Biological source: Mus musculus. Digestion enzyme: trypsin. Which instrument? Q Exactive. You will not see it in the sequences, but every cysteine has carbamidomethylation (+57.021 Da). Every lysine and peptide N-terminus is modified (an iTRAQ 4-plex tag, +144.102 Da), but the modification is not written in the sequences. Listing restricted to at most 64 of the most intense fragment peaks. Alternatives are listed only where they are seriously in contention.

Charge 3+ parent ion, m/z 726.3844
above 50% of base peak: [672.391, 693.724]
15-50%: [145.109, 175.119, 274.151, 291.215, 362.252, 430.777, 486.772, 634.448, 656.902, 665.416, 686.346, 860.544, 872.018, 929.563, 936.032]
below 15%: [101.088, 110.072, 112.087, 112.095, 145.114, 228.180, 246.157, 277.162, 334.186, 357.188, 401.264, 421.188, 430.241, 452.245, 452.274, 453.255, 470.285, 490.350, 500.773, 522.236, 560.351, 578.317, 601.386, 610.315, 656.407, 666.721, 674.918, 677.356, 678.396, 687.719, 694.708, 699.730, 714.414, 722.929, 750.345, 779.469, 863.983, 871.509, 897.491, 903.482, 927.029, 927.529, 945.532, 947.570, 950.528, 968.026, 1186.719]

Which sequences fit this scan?
EM(ox)TLDQKS(ph)PEKAK (near certain, 99%)

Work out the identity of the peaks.
- 145.109: cleaved tag
- 246.157: a1
- 274.151: b1
- 291.215: y1
- 357.188: b2-64
- 362.252: y2
- 421.188: b2
- 430.777: y5^2+
- 522.236: b3
- 601.386: y7-98^2+
- 610.315: b8-98^2+
- 634.448: y3
- 665.416: y8-98^2+
- 686.346: b5-64
- 693.724: p-98^3+
- 722.929: y9-98^2+
- 750.345: b5
- 779.469: y10-98^2+
- 860.544: y5
- 929.563: y6-98

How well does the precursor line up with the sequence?
The theoretical value, m/z 726.3839, yields a relative error of +0.7 ppm.

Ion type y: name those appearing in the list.
y1, y2, y3 and y5.

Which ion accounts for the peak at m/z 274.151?
The peak at m/z 274.151 comes from b1, that is, the first residue (E), charge 1+.